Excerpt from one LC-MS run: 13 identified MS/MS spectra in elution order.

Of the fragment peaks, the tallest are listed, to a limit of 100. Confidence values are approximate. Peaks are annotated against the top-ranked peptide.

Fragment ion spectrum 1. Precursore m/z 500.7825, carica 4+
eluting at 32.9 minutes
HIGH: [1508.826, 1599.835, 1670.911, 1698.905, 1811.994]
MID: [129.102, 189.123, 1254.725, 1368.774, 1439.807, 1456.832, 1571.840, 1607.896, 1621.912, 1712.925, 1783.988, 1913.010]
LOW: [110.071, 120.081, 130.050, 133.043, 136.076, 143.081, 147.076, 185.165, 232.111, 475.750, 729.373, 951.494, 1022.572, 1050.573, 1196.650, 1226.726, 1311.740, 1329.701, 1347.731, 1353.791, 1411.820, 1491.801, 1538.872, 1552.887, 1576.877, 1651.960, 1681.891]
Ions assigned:
mz,ion
189.123,y2 +VA
1254.725,b11
1311.740,b12 +G
1368.774,b13 +G
1439.807,b14 +A
1599.835,b15 +C(cam)
1698.905,b16 +V
1811.994,b17 +L
1681.891,b16-NH3
1226.726,a11
1411.820,a14
1571.840,a15
1670.911,a16
1783.988,a17
133.043,imm. C(cam)
Proposed peptide: SRRAEEKIKGVGGAC(cam)VLVA [0.90]
Monoisotopic mass: 1999.0997 Da | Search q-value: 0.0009

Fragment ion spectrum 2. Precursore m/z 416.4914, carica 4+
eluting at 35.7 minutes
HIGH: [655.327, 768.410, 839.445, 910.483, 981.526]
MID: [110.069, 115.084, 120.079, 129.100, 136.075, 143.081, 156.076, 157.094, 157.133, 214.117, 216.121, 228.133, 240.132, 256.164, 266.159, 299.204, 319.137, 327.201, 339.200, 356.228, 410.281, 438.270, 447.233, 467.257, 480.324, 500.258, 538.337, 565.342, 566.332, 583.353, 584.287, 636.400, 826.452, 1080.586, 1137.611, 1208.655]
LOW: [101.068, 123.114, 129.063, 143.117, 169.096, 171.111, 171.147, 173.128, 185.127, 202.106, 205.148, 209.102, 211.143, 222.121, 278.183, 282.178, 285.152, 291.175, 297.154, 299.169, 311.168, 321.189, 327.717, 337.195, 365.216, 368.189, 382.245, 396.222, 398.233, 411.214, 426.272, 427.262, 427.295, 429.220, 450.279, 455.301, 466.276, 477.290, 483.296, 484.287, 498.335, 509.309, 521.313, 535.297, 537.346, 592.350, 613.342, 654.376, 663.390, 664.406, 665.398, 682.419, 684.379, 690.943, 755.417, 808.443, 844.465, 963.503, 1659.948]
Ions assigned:
mz,ion
156.076,y1 +H
319.137,y2 +Y
447.233,y3 +K
584.287,y4 +H
655.327,y5 +A
768.410,y6 +L
839.445,y7 +A
910.483,y8 +A
981.526,y9 +A
1080.586,y10 +V
1137.611,y11 +G
1208.655,y12 +A
356.228,b3 +QKV
583.353,b6 +VAG
682.419,b7 +V
429.220,y3-H2O
240.132,b2-NH3
120.079,b2-H2O^2
339.200,b3-NH3
438.270,b4-NH3
509.309,b5-NH3
565.342,b6-H2O
566.332,b6-NH3
664.406,b7-H2O
665.398,b7-NH3
115.084,int AA-CO
129.063,int AG
143.081,int AA
143.117,int VA-CO
157.133,int AL-CO
171.111,int VA
185.127,int AL
209.102,int AH
214.117,int AAA
228.133,int VAG
256.164,int AAL
266.159,int HK
299.169,int AGVA
327.201,int VVAG
337.195,int AHK
450.279,int LAHK
500.258,int AHKY
110.069,imm. H
136.075,imm. Y
Proposed peptide: QKVVAGVAAALAHKYH [0.99]
Monoisotopic mass: 1661.9366 Da | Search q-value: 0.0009

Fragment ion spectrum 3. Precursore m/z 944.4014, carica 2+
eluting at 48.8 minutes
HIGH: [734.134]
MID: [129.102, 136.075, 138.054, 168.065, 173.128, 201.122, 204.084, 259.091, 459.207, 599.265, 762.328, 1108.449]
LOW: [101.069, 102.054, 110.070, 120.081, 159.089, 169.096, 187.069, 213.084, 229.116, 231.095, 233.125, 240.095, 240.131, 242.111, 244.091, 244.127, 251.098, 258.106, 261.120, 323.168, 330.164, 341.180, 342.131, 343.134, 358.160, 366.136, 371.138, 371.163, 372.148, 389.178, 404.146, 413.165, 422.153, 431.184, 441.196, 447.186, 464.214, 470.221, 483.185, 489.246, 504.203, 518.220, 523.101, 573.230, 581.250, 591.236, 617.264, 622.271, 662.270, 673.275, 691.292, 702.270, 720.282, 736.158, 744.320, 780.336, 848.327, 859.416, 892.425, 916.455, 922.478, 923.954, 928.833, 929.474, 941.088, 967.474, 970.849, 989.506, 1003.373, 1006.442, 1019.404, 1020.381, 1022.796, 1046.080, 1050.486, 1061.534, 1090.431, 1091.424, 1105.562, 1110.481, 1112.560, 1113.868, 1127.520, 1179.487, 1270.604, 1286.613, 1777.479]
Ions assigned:
mz,ion
261.120,y3 +GNA
389.178,y4 +Q
518.220,y5 +E
662.270,y7 +GS
1108.449,y11
1179.487,y12 +A
201.122,b2 +TV
330.164,b3 +E
459.207,b4 +E
622.271,b5 +Y
780.336,b7 +SA
187.069,y2-NH3
244.091,y3-NH3
371.163,y4-H2O
372.148,y4-NH3
1090.431,y11-H2O
1091.424,y11-NH3
441.196,b4-H2O
691.292,b6-H2O
762.328,b7-H2O
1006.442,b9-H2O
173.128,a2
358.160,int VEE
404.146,int EEY-H2O
422.153,int EEY
447.186,int PFSD
591.236,int PFSDGS
101.069,imm. Q
102.054,imm. E
120.081,imm. F
136.075,imm. Y
Proposed peptide: TVEEYSAPFSDGSEQGNA [0.99]
Monoisotopic mass: 1886.7806 Da | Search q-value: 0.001

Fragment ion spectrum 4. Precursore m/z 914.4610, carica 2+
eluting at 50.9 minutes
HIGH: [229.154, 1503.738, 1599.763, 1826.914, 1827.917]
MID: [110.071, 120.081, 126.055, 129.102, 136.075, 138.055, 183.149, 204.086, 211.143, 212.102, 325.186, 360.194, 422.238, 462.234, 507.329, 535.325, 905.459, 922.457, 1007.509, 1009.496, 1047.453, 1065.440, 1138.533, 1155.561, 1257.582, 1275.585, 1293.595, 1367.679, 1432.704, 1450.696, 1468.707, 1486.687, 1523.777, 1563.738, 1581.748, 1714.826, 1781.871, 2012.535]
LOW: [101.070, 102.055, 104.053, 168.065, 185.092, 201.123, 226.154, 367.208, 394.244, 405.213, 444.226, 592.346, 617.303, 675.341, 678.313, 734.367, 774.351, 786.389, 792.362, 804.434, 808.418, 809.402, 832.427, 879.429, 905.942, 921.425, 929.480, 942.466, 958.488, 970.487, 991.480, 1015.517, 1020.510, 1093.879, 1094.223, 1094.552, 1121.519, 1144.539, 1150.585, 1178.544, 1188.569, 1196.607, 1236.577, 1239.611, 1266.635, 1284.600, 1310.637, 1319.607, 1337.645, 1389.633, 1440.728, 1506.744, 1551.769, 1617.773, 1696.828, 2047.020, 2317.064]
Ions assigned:
mz,ion
229.154,y2 +PL
360.194,y3 +M
1020.510,y9
1236.577,y11 +SE
1293.595,y12 +G
1503.738,y14 +PI
1617.773,y15 +N
809.402,y15^2
1714.826,y16 +P
211.143,b2 +IP
325.186,b3 +N
422.238,b4 +P
535.325,b5 +I
592.346,b6 +G
808.418,b8 +SE
922.457,b9 +N
1009.496,b10 +S
1138.533,b11 +E
1266.635,b12 +K
1367.679,b13 +T
1468.707,b14 +T
1599.763,b15 +M
1696.828,b16 +P
1275.585,y12-H2O
1389.633,y13-NH3
1486.687,y14-NH3
405.213,b4-NH3
991.480,b10-H2O
1121.519,b11-NH3
675.341,b13-H2O^2
1450.696,b14-H2O
1581.748,b15-H2O
183.149,a2
394.244,a4
507.329,a5
1440.728,a14
905.459,p-H2O^2
905.942,p-NH3^2
1827.917,p
212.102,int PN
462.234,int KTTM
102.055,imm. E
104.053,imm. M
Proposed peptide: IPNPIGSENSEKTTMPL [0.99]
Monoisotopic mass: 1826.9084 Da | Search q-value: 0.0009

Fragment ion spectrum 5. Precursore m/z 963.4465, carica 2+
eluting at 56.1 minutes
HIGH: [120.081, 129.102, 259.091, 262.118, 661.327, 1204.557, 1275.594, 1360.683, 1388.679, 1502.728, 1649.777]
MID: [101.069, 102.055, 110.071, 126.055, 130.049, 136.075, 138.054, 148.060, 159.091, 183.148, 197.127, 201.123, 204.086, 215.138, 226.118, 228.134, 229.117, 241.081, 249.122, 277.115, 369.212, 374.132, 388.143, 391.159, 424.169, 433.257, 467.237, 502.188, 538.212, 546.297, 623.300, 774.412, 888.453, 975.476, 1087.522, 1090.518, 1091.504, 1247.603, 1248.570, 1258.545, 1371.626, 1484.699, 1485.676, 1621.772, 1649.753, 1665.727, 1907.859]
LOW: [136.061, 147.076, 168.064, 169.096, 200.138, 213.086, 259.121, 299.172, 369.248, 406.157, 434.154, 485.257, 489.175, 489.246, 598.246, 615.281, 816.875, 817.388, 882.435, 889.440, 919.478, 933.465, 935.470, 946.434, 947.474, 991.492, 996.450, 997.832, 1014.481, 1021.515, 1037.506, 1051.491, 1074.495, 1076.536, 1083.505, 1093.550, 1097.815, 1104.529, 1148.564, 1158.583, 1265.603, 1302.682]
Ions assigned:
mz,ion
148.060,y1 +E
424.169,y3 +FE
538.212,y4 +N
546.297,b4
661.327,b5 +D
774.412,b6 +I
888.453,b7 +N
975.476,b8 +S
1090.518,b9 +D
1204.557,b10 +N
1275.594,b11 +A
1388.679,b12 +I
1502.728,b13 +N
1649.777,b14 +F
130.049,y1-H2O
259.091,y2-H2O
406.157,y3-H2O
1484.699,b13-H2O
1485.676,b13-NH3
816.875,b14-NH3^2
1247.603,a11
1360.683,a12
200.138,int IN-CO
201.123,int LD-CO
228.134,int IN
229.117,int LD
249.122,int FE-CO
262.118,int NF
277.115,int FE
299.172,int NAI
388.143,int SDNA
391.159,int NFE
102.055,imm. E
120.081,imm. F
Proposed peptide: FRELDINSDNAINFEE [0.99]
Monoisotopic mass: 1924.8803 Da | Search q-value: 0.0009

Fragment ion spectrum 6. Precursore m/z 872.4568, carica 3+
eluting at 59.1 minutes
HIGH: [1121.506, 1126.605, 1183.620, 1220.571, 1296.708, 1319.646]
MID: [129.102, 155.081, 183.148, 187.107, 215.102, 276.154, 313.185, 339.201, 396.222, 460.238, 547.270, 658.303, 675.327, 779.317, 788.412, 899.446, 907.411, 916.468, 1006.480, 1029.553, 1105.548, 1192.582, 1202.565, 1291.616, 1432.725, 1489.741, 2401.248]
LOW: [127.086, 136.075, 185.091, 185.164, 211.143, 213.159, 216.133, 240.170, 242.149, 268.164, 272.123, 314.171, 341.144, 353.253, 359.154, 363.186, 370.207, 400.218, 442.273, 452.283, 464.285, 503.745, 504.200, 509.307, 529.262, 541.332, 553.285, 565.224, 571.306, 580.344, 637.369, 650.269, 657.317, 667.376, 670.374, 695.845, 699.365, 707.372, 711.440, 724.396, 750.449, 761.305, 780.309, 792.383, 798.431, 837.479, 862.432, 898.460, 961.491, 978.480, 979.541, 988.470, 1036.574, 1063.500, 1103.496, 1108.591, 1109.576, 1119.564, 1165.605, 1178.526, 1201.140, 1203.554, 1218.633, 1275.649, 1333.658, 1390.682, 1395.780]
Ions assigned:
mz,ion
276.154,y2 +KE
363.186,y3 +S
460.238,y4 +P
547.270,y5 +S
675.327,y6 +Q
788.412,y7 +L
916.468,y8 +Q
1029.553,y9 +I
1126.605,y10 +P
1183.620,y11 +G
1296.708,y12 +L
1395.780,y13 +V
2401.248,y22
215.102,b2 +DV
272.123,b3 +G
359.154,b4 +S
650.269,b6 +YQ
779.317,b7 +E
907.411,b8 +K
1006.480,b9 +V
503.745,b9^2
1121.506,b10 +D
1220.571,b11 +V
1319.646,b12 +V
1432.725,b13 +L
1489.741,b14 +G
529.262,y5-H2O
657.317,y6-H2O
658.303,y6-NH3
898.460,y8-H2O
899.446,y8-NH3
1108.591,y10-H2O
1109.576,y10-NH3
341.144,b4-H2O
761.305,b7-H2O
988.470,b9-H2O
1103.496,b10-H2O
1202.565,b11-H2O
1203.554,b11-NH3
187.107,a2
978.480,a9
1192.582,a11
127.086,int GP-CO
155.081,int GP
183.148,int PI-CO
185.091,int SP
185.164,int VL-CO
211.143,int PI
213.159,int VL
216.133,int SK
242.149,int IQ
268.164,int LGP
313.185,int PSK
314.171,int VDV
339.201,int PIQ
370.207,int QLQ
396.222,int GPIQ
400.218,int SPSK
452.283,int PIQL
580.344,int PIQLQ
667.376,int PIQLQS
136.075,imm. Y
Proposed peptide: DVGSYQEKVDVVLGPIQLQSPSKE [0.99]
Monoisotopic mass: 2614.3490 Da | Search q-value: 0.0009

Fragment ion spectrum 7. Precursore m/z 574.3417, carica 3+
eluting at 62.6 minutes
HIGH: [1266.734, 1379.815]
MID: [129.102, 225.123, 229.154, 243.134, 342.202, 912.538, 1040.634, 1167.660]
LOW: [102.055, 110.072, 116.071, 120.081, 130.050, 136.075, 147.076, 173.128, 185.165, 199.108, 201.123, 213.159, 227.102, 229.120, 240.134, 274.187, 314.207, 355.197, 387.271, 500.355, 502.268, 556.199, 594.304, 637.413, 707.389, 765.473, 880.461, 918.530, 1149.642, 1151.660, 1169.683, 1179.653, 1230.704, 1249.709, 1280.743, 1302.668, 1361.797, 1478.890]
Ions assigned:
mz,ion
274.187,y2 +RV
387.271,y3 +L
500.355,y4 +I
637.413,y5 +H
765.473,y6 +Q
912.538,y7 +F
1040.634,y8 +K
1169.683,y9 +E
1266.734,y10 +P
1379.815,y11 +I
1478.890,y12 +V
130.050,b1 +(ac)-S
243.134,b2 +L
342.202,b3 +V
1151.660,y9-H2O
1249.709,y10-NH3
1361.797,y11-H2O
225.123,b2-H2O
102.055,a1
314.207,a3
185.165,int LV-CO
199.108,int PE-CO
213.159,int LV
227.102,int PE
355.197,int PEK
502.268,int PEKF
110.072,imm. H
120.081,imm. F
Proposed peptide: (ac)-SLVIPEKFQHILRV [0.99]
Monoisotopic mass: 1720.0036 Da | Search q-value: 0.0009

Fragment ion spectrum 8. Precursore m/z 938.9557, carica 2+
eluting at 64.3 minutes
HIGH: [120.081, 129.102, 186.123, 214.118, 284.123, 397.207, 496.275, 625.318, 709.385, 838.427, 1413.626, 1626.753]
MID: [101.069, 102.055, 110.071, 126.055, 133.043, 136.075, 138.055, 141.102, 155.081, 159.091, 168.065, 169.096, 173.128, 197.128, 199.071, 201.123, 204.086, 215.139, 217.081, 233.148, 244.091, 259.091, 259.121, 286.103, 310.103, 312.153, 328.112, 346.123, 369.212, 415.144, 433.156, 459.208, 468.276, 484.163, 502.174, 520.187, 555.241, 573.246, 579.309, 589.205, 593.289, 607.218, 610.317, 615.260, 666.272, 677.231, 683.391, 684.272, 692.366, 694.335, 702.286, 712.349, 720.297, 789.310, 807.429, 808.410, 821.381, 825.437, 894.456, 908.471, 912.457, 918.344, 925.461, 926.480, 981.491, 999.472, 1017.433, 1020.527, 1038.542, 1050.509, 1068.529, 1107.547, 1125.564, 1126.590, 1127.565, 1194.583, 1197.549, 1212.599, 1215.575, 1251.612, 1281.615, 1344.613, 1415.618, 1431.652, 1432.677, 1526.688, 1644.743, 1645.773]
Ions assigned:
mz,ion
233.148,y2 +IT
214.118,b2 +NV
610.317,b6
709.385,b7 +V
838.427,b8 +E
925.461,b9 +S
1038.542,b10 +L
1125.564,b11 +S
1212.599,b12 +S
1644.743,b16
102.055,y1-H2O
215.139,y2-H2O
1645.773,y16-H2O
593.289,b6-NH3
1020.527,b10-H2O
1194.583,b12-H2O
1281.615,b13-H2O
1626.753,b16-H2O
186.123,a2
284.123,int PGE
328.112,int SEE-H2O
346.123,int SEE
397.207,int PGEI
433.156,int SSEE
459.208,int EESI
496.275,int PGEIV
625.318,int PGEIVE
Proposed peptide: NVPGEIVESLSSSEESIT [0.99]
Monoisotopic mass: 1875.8949 Da | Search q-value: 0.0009

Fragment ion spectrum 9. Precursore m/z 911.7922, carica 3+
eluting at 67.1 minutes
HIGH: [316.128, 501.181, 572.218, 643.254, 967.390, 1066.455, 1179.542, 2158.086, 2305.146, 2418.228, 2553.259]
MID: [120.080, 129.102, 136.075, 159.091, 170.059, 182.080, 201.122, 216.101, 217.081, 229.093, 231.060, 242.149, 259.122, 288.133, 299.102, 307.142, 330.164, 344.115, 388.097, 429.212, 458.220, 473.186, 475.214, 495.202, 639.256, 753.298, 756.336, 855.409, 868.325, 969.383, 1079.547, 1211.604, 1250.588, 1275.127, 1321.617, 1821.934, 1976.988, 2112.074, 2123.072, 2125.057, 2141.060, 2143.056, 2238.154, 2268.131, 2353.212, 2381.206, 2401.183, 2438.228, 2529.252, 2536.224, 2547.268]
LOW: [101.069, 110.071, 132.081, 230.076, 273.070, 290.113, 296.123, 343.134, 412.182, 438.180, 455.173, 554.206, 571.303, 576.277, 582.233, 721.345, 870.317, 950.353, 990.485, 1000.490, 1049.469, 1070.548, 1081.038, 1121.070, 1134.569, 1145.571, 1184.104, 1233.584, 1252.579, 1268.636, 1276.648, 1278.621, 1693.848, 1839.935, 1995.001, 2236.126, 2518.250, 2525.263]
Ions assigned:
mz,ion
182.080,y1 +Y
296.123,y2 +N
2158.086,y18
1079.547,y18^2
2305.146,y19 +F
2418.228,y20 +I
2547.268,y21 +E
316.128,b2 +WE
429.212,b3 +I
576.277,b4 +F
1070.548,b17^2
2268.131,b18 +Q
1134.569,b18^2
2381.206,b19 +L
2438.228,b20 +G
1276.648,b21^2 +N
2141.060,y18-NH3
2401.183,y20-NH3
2529.252,y21-H2O
288.133,a2
2353.212,a19
101.069,imm. Q
120.080,imm. F
136.075,imm. Y
159.091,imm. W
Proposed peptide: WEIFPNTFRC(cam)VYVRSAIQLGNY [0.90]
Monoisotopic mass: 2732.3533 Da | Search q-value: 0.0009
Probably mixed in: SELQLSTGNGLFVNNDL/2 at m/z 910.96, with b2 217.081, b3 330.164, b4 458.220, y4 475.214, b5 571.303, y6 721.345, y12 1250.588

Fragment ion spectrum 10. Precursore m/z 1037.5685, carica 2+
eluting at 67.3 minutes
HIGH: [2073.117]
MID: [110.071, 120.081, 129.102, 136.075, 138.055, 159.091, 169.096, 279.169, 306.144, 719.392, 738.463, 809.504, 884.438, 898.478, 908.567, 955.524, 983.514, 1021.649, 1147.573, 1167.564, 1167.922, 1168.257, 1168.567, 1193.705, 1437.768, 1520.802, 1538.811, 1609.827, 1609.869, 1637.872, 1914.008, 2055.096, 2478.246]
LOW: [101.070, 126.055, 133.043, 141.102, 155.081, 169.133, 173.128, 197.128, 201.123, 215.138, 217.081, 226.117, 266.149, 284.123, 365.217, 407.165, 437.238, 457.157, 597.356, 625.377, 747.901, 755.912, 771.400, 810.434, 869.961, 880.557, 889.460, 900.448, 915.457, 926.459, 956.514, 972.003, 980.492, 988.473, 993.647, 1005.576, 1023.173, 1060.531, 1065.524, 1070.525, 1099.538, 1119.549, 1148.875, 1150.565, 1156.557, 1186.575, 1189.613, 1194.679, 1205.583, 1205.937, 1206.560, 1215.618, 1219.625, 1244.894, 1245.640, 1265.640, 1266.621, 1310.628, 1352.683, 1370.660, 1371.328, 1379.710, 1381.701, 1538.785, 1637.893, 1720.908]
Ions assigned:
mz,ion
279.169,y2 +FL
437.238,y4 +TG
1265.640,y12
625.377,b6
738.463,b7 +I
809.504,b8 +A
908.567,b9 +V
1021.649,b10 +I
1193.705,b12 +GD
597.356,b12^2
1437.768,b14 +ED
719.392,b14^2
1538.811,b15 +T
1637.893,b16 +V
869.961,b17^2 +T
898.478,b18^2 +G
972.003,b19^2 +F
1520.802,b15-H2O
810.434,b16-H2O^2
1720.908,b17-H2O
889.460,b18-H2O^2
306.144,int TGF
120.081,imm. F
Proposed peptide: (ac)-AGRGKLIAVIGDEDTVTGFL [0.90]
Monoisotopic mass: 2073.1106 Da | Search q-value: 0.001

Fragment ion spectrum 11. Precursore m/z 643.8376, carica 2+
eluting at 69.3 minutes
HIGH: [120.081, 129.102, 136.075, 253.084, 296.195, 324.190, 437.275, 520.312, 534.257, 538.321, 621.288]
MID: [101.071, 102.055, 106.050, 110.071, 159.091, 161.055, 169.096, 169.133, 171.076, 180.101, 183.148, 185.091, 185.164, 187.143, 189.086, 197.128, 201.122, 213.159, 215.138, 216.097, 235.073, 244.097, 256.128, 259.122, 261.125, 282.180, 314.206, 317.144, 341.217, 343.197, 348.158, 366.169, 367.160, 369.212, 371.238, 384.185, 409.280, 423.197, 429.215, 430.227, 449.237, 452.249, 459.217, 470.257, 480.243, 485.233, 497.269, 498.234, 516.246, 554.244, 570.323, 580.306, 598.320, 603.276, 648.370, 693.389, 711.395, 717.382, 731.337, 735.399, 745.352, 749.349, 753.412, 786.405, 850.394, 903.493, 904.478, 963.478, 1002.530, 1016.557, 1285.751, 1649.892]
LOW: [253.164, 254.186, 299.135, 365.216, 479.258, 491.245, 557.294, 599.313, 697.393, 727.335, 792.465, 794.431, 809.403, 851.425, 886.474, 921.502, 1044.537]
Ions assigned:
mz,ion
106.050,y1 +S
253.084,y2 +M(ox)
366.169,y3 +I
534.257,y5 +PA
621.288,y6 +S
749.349,y7 +Q
850.394,y8 +T
963.478,y9 +L
324.190,b3 +(pyro)-QIV
437.275,b4 +L
538.321,b5 +T
753.412,b7 +QS
921.502,b9 +PA
189.086,y2-CH4SO
235.073,y2-H2O
348.158,y3-H2O
470.257,y5-CH4SO
516.246,y5-H2O
557.294,y6-CH4SO
603.276,y6-H2O
731.337,y7-H2O
1044.537,y10-H2O
520.312,b5-H2O
648.370,b6-H2O
735.399,b7-H2O
903.493,b9-H2O
904.478,b9-NH3
197.128,a2
296.195,a3
409.280,a4
169.096,int PA
185.091,int SP
185.164,int IV-CO
187.143,int LT-CO
213.159,int IV
215.138,int LT
216.097,int QS
256.128,int SPA
261.125,int IM(ox)
282.180,int PAI
299.135,int TQS-H2O
314.206,int VLT
317.144,int TQS
343.197,int LTQ
369.212,int SPAI
384.185,int QSPA
429.215,int PAIM(ox)
430.227,int LTQS
101.071,imm. Q
Proposed peptide: (pyro)-QIVLTQSPAIM(ox)S [0.99]
Monoisotopic mass: 1285.6588 Da | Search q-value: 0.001

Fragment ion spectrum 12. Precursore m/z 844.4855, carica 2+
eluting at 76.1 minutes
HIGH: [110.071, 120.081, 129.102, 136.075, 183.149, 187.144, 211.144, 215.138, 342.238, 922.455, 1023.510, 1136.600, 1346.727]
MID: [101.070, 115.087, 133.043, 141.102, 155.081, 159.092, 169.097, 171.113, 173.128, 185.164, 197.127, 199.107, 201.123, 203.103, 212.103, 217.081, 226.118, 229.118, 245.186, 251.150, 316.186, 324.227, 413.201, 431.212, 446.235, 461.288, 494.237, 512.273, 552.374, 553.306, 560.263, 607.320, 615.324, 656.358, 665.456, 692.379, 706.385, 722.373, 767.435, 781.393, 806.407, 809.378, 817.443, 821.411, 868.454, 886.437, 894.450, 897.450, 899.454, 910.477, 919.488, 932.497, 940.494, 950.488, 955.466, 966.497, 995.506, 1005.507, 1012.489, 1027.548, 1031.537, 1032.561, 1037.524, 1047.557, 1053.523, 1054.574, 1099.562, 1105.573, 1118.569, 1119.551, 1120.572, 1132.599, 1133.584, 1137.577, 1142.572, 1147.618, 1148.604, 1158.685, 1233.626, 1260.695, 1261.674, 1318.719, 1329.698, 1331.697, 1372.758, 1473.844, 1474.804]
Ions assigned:
mz,ion
245.186,y2 +LL
342.238,y3 +P
552.374,y5 +PL
665.456,y6 +L
1158.685,y10
1372.758,y12 +DV
1473.844,y13 +T
215.138,b2 +TL
316.186,b3 +T
431.212,b4 +D
886.437,b8
1023.510,b9 +H
1136.600,b10 +L
1233.626,b11 +P
1346.727,b12 +L
324.227,y3-H2O
197.127,b2-H2O
413.201,b4-H2O
512.273,b5-H2O
1005.507,b9-H2O
1118.569,b10-H2O
1119.551,b10-NH3
1329.698,b12-NH3
187.144,a2
995.506,a9
461.288,int LHLP
494.237,int ENLH
110.071,imm. H
Proposed peptide: TLTDVENLHLPLPLL [0.99]
Monoisotopic mass: 1686.9556 Da | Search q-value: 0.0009

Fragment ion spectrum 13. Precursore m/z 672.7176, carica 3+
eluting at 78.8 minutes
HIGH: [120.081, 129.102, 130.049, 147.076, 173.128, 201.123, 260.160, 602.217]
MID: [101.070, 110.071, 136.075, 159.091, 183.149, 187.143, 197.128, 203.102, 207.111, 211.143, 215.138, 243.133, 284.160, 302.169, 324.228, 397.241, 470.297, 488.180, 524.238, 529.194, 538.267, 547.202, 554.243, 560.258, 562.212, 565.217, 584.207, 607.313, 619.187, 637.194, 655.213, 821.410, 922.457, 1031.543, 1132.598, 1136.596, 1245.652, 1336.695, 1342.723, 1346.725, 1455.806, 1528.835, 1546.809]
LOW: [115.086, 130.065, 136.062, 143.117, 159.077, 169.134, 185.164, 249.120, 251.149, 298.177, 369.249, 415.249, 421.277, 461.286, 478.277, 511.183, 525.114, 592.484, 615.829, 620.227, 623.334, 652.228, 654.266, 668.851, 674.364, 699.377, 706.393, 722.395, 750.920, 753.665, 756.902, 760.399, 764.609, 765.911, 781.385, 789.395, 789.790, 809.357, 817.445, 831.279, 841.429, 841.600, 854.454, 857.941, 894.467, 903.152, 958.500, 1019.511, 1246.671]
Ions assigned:
mz,ion
147.076,y1 +Q
260.160,y2 +L
470.297,y4 +PL
750.920,y13^2
201.123,b2 +SL
302.169,b3 +T
415.249,b4 +L
1336.695,b12
668.851,b12^2
130.049,y1-NH3
243.133,y2-NH3
284.160,b3-H2O
397.241,b4-H2O
841.429,b8-H2O
1528.835,b14-H2O
173.128,a2
324.228,int LPL
421.277,int LPLP
461.286,int LHLP
478.277,int NLHL
101.070,imm. Q
110.071,imm. H
Proposed peptide: SLTLTDVENLHLPLPLLQ [0.90]
Monoisotopic mass: 2015.1303 Da | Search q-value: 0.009

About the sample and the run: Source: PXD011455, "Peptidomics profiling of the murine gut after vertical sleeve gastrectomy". This sample is of Mus musculus origin. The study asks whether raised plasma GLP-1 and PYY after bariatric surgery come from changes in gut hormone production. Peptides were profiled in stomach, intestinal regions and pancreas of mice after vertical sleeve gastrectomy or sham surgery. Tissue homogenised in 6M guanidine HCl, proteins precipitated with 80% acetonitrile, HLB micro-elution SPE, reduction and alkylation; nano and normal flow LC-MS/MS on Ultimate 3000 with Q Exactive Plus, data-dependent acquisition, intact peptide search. Sample details: extract: 80% acetonitrile supernatant, HLB solid phase extraction, reduced and alkylated peptides. Protease digestion: not performed.